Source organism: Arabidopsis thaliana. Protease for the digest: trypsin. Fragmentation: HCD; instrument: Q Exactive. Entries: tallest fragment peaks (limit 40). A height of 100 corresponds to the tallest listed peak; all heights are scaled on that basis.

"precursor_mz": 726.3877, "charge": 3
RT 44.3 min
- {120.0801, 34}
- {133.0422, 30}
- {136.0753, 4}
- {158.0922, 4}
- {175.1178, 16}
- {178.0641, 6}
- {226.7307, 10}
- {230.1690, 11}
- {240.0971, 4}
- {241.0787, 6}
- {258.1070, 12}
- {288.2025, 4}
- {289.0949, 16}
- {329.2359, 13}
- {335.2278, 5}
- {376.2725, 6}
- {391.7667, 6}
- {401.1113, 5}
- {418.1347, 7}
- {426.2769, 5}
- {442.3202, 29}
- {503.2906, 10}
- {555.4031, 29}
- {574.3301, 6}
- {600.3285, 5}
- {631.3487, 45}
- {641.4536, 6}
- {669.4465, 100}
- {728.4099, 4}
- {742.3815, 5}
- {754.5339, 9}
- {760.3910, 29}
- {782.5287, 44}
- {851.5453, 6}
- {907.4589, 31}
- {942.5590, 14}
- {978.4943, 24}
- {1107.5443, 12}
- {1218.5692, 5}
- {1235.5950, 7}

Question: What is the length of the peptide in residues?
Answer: 17 residues.

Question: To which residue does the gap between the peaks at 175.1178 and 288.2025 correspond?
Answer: Taking the difference yields 113.0847, in agreement with leucine or isoleucine (L/I), residue mass 113.0841.

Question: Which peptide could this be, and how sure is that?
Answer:
1. (+229.16)-VLLNIC(+57.02)QEAFEGASQLR 0.99

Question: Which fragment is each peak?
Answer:
b4 669.4465
y6 631.3487
b5 782.5287
imm(F) 120.0801
y8 907.4589
imm(C(cam)) 133.0422
b3 555.4031
y7 760.3910
b2 442.3202
y9 978.4943
y1 175.1178
int C(+57.02)Q 289.0949
b6 942.5590
b1 329.2359
y10 1107.5443
int QE 258.1070
cleaved tag 230.1690
y4 503.2906
a5 754.5339
int C(+57.02)QE 418.1347
y11 1235.5950
y5 574.3301
a4 641.4536
y7-H2O 742.3815
y11-NH3 1218.5692
int QE-H2O 240.0971
y2 288.2025
y1-NH3 158.0922

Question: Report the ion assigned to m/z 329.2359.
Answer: Identity of m/z 329.2359: b1 - the first residue (V), charge 1+.